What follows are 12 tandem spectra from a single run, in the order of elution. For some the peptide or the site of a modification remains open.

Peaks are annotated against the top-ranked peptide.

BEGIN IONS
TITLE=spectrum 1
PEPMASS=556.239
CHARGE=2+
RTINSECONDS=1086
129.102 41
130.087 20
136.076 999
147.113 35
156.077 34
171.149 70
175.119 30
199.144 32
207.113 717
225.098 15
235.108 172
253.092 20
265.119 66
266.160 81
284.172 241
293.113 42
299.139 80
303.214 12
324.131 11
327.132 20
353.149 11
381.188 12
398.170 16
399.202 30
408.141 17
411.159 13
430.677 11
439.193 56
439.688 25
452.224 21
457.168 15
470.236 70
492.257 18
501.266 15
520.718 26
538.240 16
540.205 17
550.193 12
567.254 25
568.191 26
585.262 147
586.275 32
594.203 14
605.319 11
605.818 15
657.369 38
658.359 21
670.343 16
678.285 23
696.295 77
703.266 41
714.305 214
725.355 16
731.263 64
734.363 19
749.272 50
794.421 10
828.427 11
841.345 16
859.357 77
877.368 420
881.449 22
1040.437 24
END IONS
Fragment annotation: y1-H2O at 129.102, y1-NH3 at 130.087, imm. Y at 136.076, y1 at 147.113, a2 at 207.113, internal DH-CO at 225.098, b2 at 235.108, internal DH at 253.092, internal YE-CO at 265.119, y2-H2O at 266.160, y2 at 284.172, internal YE at 293.113, internal YY-CO at 299.139, internal ADH at 324.131, internal YY at 327.132, y3-H2O at 381.188, b3 at 398.170, y3 at 399.202, internal YED at 408.141, y7-NH3++ at 430.677, y7++ at 439.193, y4-H2O at 452.224, y4 at 470.236, y8++ at 520.718, y5-H2O at 567.254, y5 at 585.262, y6-H2O at 696.295, y6 at 714.305, y7-H2O at 859.357, y7 at 877.368, y8 at 1040.437
Rank 1: AYYEDADHK
Assignment confidence: 0.99
Mods: none | Calculated monoisotopic mass: 1110.4618 Da

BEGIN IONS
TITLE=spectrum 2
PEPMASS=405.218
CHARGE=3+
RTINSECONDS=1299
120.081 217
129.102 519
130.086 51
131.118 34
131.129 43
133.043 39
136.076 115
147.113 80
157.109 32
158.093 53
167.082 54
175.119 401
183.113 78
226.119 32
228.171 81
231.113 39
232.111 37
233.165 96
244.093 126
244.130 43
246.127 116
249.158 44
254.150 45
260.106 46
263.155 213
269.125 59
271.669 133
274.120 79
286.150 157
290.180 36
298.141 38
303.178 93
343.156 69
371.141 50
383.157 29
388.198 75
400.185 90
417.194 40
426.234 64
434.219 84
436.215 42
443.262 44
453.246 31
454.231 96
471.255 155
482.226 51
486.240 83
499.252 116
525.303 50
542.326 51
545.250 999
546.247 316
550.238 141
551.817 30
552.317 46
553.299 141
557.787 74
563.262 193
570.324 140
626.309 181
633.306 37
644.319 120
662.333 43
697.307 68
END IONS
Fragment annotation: y1-H2O at 157.109, y1-NH3 at 158.093, y1 at 175.119, b2 at 228.171, internal MQ-CO at 232.111, internal DQ at 244.093, internal KD at 244.130, internal MQ at 260.106, y2-NH3 at 286.150, y2 at 303.178, internal E(-h2o)MQ at 371.141, y3-NH3 at 417.194, y3 at 434.219, a4 at 443.262, b4-H2O at 453.246, b4-NH3 at 454.231, b4 at 471.255, a5 at 542.326, y4 at 545.250, b5-H2O at 552.317, b5-NH3 at 553.299, y9++ at 557.787, b5 at 570.324, y5-H2O at 626.309, y5 at 644.319
Rank 1: VKDQVVE(-h2o)MQR
Assignment confidence: 0.80

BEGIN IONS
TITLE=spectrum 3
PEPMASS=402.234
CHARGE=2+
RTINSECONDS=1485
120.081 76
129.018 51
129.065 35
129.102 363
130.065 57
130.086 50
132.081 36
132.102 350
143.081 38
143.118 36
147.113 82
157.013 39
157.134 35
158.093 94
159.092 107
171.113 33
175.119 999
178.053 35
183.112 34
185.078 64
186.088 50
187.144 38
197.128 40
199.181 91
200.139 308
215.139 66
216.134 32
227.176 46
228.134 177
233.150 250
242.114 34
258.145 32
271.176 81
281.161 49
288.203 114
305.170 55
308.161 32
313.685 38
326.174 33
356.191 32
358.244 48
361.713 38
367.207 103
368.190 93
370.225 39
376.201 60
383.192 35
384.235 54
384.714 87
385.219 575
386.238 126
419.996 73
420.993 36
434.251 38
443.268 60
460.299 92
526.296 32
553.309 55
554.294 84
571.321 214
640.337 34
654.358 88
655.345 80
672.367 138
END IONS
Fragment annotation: y1 at 132.102, y2-H2O at 215.139, b2 at 216.134, internal GIG at 228.134, y2 at 233.150, internal SGI at 258.145, internal GIGQ at 356.191, a4 at 358.244, b4 at 386.238, b6-H2O at 553.309, b6-NH3 at 554.294, b6 at 571.321, b7-H2O at 654.358, b7-NH3 at 655.345, b7 at 672.367
Rank 1: KSGIGQTL
Assignment confidence: 0.99
Mods: none | Calculated monoisotopic mass: 802.4549 Da

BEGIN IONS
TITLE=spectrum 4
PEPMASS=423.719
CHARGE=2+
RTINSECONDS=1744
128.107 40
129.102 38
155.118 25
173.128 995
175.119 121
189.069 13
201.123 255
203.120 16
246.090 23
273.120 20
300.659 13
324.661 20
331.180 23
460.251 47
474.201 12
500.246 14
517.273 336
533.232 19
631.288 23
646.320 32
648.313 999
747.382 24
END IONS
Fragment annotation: a2 at 173.128, y1 at 175.119, b2 at 201.123, y2-NH3 at 273.120, y4 at 533.232, y5 at 646.320
Rank 1: SLLDQN(deam)R
Assignment confidence: 0.90
Mods: deamidation on N6 | Calculated monoisotopic mass: 845.4243 Da

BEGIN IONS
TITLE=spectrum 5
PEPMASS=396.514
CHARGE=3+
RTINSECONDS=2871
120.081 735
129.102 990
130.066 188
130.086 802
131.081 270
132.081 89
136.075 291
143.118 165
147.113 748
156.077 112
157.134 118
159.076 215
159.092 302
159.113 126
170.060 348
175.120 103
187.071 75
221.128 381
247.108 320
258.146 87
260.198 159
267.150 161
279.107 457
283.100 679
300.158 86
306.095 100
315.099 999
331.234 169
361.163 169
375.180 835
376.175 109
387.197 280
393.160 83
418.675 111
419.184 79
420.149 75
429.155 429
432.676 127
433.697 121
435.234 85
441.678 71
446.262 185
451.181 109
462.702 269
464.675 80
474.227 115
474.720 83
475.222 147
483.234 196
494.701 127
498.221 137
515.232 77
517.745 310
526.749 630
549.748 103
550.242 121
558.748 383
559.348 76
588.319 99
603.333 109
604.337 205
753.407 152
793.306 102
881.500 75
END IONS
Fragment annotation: y1-H2O at 129.102, y1-NH3 at 130.086, a2 at 131.081, y1 at 147.113, b2 at 159.076, b3 at 258.146, y2 at 260.198, y3 at 331.234, precursor-CH4SO+++ at 375.180, y4 at 446.262, y9-CH4SO++ at 483.234, y9++ at 515.232, y10-CH4SO++ at 526.749, y10-H2O++ at 549.748, y10-NH3++ at 550.242, y10++ at 558.748, y5 at 559.348, b8-CH4SO at 793.306
Rank 1: ASVM(ox)ADIDALK plus a calcium ion in place of two protons (+37.947 Da), site not determined
Assignment confidence: 0.90

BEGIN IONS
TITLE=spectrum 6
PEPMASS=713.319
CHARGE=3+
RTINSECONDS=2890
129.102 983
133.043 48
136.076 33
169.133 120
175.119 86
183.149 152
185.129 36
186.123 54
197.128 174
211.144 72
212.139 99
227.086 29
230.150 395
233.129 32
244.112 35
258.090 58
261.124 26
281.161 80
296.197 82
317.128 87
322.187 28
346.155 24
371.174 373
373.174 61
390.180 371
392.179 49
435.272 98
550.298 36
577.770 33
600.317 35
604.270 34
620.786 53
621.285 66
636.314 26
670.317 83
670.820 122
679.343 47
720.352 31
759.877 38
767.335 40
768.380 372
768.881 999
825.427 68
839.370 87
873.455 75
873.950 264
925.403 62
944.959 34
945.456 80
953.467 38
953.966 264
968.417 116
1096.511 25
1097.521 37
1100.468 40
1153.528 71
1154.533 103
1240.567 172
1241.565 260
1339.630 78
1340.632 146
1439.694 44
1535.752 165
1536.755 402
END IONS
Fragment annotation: imm. Y at 136.076, y1 at 175.119, a2 at 186.123, y5 at 604.270, y6 at 767.335, y8 at 925.403, b9 at 1100.468
Rank 1: VNEHTFDQEISAYN(deam)NAER
Assignment confidence: 0.20
Next best: VNEHTFDQEISAYNN(deam)AER (confidence 0.20)

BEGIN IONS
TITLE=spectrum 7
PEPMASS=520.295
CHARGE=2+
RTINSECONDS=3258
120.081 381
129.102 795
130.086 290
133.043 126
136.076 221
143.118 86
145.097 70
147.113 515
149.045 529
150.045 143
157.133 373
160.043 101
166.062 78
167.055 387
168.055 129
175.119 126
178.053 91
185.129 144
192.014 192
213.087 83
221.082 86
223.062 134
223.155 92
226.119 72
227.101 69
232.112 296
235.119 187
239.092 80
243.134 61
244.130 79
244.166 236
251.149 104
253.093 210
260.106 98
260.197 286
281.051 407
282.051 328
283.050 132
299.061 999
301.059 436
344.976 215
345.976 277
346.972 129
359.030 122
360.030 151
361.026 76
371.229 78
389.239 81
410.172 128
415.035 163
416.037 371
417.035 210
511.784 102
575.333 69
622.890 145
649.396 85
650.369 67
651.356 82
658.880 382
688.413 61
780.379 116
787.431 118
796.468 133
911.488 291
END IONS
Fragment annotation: none
Rank 1: unidentified

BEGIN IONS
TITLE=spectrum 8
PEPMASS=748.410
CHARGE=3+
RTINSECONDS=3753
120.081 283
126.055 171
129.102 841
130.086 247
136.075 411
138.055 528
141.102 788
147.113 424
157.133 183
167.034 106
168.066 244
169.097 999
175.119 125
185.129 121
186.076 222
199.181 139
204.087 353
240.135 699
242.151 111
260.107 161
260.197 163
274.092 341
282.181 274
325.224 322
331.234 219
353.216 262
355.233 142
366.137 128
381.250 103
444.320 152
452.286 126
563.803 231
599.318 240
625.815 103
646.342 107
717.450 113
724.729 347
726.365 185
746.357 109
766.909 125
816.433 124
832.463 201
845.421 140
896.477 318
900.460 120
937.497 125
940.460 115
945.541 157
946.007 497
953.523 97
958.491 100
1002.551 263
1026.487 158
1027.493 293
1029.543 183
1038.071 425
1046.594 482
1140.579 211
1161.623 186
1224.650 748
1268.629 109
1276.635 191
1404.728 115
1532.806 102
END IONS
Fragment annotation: y1-H2O at 129.102, y1-NH3 at 130.086, a2 at 141.102, y1 at 147.113, internal AI-CO at 157.133, b2 at 169.097, internal AI at 185.129, b3 at 240.135, internal VC(cam) at 260.107, y2 at 260.197, internal PAI at 282.181, a4 at 325.224, y3 at 331.234, b4 at 353.216, internal PAIV at 381.250, y4 at 444.320, b5 at 452.286, b11++ at 599.318, y19+++ at 724.729, y13++ at 766.909, y7 at 832.463, y15++ at 896.477, b16++ at 900.460, y16-NH3++ at 937.497, y8 at 945.541, y16++ at 946.007, y17++ at 1002.551, y18-NH3++ at 1029.543, y18++ at 1038.071, y9 at 1046.594, y10 at 1161.623, y11 at 1276.635, y12 at 1404.728
Rank 1: APAIVC(cam)VKKDN(deam)TIDC(cam)IIAIK
Assignment confidence: 0.99
Mods: carbamidomethylation on C6, deamidation on N11 and carbamidomethylation on C15 | Calculated monoisotopic mass: 2242.2065 Da

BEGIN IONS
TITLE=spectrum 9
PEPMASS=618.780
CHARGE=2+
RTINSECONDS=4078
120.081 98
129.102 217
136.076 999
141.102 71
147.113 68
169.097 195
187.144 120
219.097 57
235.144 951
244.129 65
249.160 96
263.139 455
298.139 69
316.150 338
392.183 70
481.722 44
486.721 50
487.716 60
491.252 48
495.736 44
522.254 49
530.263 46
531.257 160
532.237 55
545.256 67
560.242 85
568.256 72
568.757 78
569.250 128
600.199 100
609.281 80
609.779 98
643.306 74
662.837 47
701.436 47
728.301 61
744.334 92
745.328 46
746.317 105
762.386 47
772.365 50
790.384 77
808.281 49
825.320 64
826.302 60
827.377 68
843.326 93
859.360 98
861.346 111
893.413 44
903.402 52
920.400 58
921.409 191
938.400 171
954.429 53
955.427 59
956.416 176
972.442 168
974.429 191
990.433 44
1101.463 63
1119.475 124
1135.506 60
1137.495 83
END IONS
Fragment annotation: none
Rank 1: none found

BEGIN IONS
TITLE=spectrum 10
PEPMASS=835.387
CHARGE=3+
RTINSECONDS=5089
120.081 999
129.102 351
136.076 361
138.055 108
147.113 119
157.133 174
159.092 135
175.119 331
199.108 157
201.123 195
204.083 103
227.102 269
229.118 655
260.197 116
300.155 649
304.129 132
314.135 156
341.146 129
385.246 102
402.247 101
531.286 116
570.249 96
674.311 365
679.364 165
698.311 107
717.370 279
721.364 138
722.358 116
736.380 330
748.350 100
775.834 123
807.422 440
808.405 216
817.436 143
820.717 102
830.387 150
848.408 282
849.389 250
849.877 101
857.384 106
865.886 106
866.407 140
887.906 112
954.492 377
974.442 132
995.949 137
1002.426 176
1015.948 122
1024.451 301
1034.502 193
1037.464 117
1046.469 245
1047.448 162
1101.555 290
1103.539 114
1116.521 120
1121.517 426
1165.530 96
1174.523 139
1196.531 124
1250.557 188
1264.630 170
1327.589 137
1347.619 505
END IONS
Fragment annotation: imm. F at 120.081, imm. Y at 136.076, y1 at 175.119, a2 at 201.123, b2 at 229.118, b3 at 300.155, b11++ at 570.249, y5 at 679.364, y6 at 736.380, b14++ at 775.834, y7 at 807.422, b15++ at 849.389, y15++ at 887.906, y8 at 954.492, y17++ at 995.949, y18-H2O++ at 1037.464, y18++ at 1046.469, y9 at 1101.555, b21++ at 1165.530, y10 at 1264.630
Rank 1: IDAITTDDAGKTYFFAGPIYMR and a calcium ion in place of two protons (+37.947 Da), position not fixed by the fragments
Assignment confidence: 0.90

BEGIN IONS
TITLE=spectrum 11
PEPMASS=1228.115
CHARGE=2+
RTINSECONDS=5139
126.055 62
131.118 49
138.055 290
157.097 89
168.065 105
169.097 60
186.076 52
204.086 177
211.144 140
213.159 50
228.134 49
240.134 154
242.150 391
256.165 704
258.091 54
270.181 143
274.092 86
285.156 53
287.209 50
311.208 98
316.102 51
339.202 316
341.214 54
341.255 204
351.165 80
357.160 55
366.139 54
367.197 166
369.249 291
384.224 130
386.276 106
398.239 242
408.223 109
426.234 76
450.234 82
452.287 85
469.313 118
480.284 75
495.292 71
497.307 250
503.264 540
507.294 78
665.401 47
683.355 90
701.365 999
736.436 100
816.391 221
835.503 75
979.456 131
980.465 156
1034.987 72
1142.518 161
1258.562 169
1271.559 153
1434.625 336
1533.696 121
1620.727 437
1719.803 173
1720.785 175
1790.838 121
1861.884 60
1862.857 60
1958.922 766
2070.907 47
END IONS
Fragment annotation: b2 at 157.097, internal PA at 169.097, internal VL at 213.159, internal PAA at 240.134, internal LQ at 242.150, b3 at 256.165, internal PC(cam) at 258.091, internal GVL at 270.181, internal LQP at 339.202, a4 at 341.255, internal PC(cam)V at 357.160, b4 at 369.249, internal GVLQ at 398.239, internal PAAVS at 426.234, a5 at 469.313, b5-NH3 at 480.284, b5 at 497.307, y4 at 503.264, b7 at 665.401, y6-H2O at 683.355, y6 at 701.365, b8 at 736.436, y7 at 816.391, b9 at 835.503, y8 at 979.456, y8 13C at 980.465, y18-H2O++ at 1034.987, y9 at 1142.518, y10 at 1271.559, y11 at 1434.625, y12 at 1533.696, y13 at 1620.727, y14 at 1719.803, y15 at 1790.838, y17 at 1958.922
Rank 1: VGVLQPAAVSVYEYYDPTPC(cam)VK
Assignment confidence: 0.75

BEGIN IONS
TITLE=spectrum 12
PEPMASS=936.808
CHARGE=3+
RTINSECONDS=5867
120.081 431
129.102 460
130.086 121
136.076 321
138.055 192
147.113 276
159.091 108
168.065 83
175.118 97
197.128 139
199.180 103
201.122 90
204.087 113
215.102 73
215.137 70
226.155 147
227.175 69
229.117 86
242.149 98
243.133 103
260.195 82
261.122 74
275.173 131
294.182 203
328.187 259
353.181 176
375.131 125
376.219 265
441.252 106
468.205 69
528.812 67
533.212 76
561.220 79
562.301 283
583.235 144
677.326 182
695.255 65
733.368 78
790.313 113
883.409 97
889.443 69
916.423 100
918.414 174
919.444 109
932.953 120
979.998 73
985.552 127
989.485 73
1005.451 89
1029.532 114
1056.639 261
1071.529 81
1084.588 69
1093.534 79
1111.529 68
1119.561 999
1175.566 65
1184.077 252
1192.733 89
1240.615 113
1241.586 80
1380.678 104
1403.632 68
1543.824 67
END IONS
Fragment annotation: imm. Y at 136.076, y1 at 175.118, b2 at 215.102, b3 at 328.187, internal YIV at 376.219, y5 at 695.255, y15++ at 883.409, y16++ at 932.953, y17++ at 989.485, y19++ at 1119.561, y20-NH3++ at 1175.566, y20++ at 1184.077, y21++ at 1240.615
Rank 1: VDLLEPYIVTSIIITNRGDC(cam)C(cam)AER via the M+1 peak
Assignment confidence: 0.90
Mods: carbamidomethylation on C20 and carbamidomethylation on C21 | Calculated monoisotopic mass: 2806.3994 Da

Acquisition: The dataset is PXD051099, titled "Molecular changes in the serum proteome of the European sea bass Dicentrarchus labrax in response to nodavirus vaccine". Source organism: Dicentrarchus labrax. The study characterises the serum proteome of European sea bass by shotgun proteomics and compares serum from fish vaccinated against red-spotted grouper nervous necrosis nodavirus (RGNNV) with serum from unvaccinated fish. Serum proteins run briefly into SDS-PAGE, excised as a single band, trypsin digested; peptides separated by reverse-phase nanoLC (Vanquish Neo) and analysed label-free on an Orbitrap Exploris 480. Recorded for this sample: material: blood serum. Digested with trypsin. Tandem mass spectra were obtained on Orbitrap Exploris 480.